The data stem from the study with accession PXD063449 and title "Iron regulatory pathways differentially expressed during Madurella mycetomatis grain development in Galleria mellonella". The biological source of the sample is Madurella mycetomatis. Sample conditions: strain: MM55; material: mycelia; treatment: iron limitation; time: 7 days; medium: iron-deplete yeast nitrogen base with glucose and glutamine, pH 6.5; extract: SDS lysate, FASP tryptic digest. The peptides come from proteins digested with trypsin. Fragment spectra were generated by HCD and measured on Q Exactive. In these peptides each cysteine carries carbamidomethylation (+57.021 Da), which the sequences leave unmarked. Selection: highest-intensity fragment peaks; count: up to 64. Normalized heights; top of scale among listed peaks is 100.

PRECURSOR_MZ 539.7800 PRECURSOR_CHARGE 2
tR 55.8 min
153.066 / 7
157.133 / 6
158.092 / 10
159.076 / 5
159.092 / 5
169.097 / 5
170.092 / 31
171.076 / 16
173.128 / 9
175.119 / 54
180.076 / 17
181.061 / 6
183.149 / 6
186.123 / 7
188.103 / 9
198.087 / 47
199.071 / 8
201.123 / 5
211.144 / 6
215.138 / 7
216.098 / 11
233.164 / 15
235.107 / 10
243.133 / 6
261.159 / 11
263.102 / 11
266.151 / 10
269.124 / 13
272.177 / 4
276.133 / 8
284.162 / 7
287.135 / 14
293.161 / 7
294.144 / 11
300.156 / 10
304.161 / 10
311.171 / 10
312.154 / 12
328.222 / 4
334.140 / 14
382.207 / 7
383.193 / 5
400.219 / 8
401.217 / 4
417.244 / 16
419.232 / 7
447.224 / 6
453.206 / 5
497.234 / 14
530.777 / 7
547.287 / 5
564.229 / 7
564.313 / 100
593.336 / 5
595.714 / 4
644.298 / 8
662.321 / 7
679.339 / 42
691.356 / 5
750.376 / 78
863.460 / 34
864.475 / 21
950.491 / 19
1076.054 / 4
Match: QSIADFLER - 99%
Modifications: none | Share of listed intensity explained: 72% | Cleavages seen: 8 of 8 | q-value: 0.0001 | Source protein: Glutamate pyruvate transaminase (MMYC01_200025, A0A150ASR7) | Species: Madurella mycetomatis | Measured neutral mass: 1077.545 Da
Peak identities: 158.092 = y1-NH3, 173.128 = int SI-CO, 175.119 = y1, 188.103 = a2, 198.087 = b2-H2O, 199.071 = b2-NH3, 201.123 = int SI, 215.138 = int LE-CO, 216.098 = b2, 233.164 = int FL-CO, 235.107 = int DF-CO, 243.133 = int LE, 261.159 = int FL, 263.102 = int DF, 287.135 = y2-NH3, 300.156 = int IAD, 304.161 = y2, 311.171 = b3-H2O, 312.154 = b3-NH3, 334.140 = int ADF, 382.207 = b4-H2O, 383.193 = b4-NH3, 400.219 = b4, 417.244 = y3, 447.224 = int IADF, 497.234 = b5-H2O, 530.777 = precursor-H2O 2+, 547.287 = y4-NH3, 564.313 = y4, 644.298 = b6-H2O, 679.339 = y5, 750.376 = y6, 863.460 = y7, 950.491 = y8